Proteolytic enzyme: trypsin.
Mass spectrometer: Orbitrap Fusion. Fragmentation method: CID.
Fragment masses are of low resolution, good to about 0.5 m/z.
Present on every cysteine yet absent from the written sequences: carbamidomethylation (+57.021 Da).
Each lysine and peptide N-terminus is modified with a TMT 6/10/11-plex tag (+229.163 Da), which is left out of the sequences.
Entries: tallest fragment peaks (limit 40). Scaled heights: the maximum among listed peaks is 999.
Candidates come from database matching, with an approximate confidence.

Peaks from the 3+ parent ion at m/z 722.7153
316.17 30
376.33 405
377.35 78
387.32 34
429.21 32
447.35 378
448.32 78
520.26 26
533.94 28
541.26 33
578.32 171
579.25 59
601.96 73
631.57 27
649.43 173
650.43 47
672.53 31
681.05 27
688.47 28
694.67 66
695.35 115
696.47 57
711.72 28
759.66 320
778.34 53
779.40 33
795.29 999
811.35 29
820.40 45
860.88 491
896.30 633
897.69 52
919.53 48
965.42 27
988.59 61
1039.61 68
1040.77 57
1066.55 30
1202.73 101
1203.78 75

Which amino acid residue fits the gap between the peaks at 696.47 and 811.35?
The step is 114.88; aspartate (D) has residue mass 115.03 and matches it.

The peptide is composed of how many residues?
The peptide is 16 residues long.

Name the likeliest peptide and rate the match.
VGGPGVDVEYWEAMAK - 99%

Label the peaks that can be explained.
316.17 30 ?
376.33 405 y1
377.35 78 y1 isotope
387.32 34 ?
429.21 32 ?
447.35 378 y2
448.32 78 y2 isotope
520.26 26 b9++
533.94 28 ?
541.26 33 ?
578.32 171 y3
579.25 59 y3 isotope
601.96 73 b10++
631.57 27 ?
649.43 173 y4
650.43 47 y4 isotope
672.53 31 ?
681.05 27 ?
688.47 28 ?
694.67 66 ?
695.35 115 b11++
696.47 57 b6
711.72 28 ?
759.66 320 b12++
778.34 53 y5
779.40 33 y5 isotope
795.29 999 b13++
811.35 29 b7
820.40 45 ?
860.88 491 b14++
896.30 633 b15++
897.69 52 ?
919.53 48 y15++
965.42 27 ?
988.59 61 ?
1039.61 68 b9
1040.77 57 b9 isotope
1066.55 30 ?
1202.73 101 b10
1203.78 75 b10 isotope

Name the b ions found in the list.
b6, b7, b9, b10, b11, b12, b13, b14 and b15.

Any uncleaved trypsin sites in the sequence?
No missed sites.